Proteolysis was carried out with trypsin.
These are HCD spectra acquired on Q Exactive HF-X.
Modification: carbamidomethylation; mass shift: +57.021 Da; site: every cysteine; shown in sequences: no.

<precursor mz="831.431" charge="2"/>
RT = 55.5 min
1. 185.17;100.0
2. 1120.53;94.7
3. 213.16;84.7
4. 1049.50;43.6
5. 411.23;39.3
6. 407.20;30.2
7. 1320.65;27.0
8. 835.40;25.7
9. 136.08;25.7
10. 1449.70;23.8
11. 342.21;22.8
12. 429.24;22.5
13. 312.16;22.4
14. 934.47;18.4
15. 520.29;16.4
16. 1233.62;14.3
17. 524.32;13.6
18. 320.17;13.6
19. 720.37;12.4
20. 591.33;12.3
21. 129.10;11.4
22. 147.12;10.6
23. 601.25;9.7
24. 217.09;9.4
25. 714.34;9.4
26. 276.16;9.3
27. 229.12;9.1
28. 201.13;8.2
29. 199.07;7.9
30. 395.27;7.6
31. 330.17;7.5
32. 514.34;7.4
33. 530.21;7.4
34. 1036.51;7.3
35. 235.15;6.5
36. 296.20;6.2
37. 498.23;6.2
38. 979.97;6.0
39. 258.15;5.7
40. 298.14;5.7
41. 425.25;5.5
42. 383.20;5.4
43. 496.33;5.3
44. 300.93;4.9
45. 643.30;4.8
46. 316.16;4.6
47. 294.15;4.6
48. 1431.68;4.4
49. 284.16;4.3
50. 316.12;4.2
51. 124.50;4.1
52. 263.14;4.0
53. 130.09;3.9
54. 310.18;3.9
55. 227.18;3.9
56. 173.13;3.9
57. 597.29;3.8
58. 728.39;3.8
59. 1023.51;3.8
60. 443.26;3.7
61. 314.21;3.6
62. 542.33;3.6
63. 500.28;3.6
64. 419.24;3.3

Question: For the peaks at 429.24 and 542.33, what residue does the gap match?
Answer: Between the peaks lies a gap of 113.09, matching leucine or isoleucine (L/I), for which the residue mass is 113.08.

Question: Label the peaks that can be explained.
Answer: 147.12 (y1) | 276.16 (y2) | 407.20 (y3) | 520.29 (y4) | 591.33 (y5) | 720.37 (y6) | 835.40 (y7) | 934.47 (y8) | 1049.50 (y9) | 1120.53 (y10) | 1233.62 (y11) | 1320.65 (y12) | 1449.70 (y13) | 213.16 (b2) | 342.21 (b3) | 429.24 (b4) | 542.33 (b5) | 728.39 (b7) | 129.10 (y1-H2O) | 130.09 (y1-NH3) | 258.15 (y2-H2O) | 1431.68 (y13-H2O) | 411.23 (b4-H2O) | 524.32 (b5-H2O) | 185.17 (a2) | 314.21 (a3) | 173.13 (SI-CO internal) | 199.07 (ES-H2O internal) | 201.13 (SI internal) | 217.09 (ES internal) | 229.12 (VE internal) | 298.14 (VES-H2O internal) | 312.16 (ESI-H2O internal) | 316.16 (VES internal) | 330.17 (ESI internal)

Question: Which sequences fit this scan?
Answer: LVESIADVDEAIMEK
Chance of being right: 0.99

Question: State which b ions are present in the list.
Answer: b2, b3, b4, b5 and b7.

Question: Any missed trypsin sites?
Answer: No missed cleavages.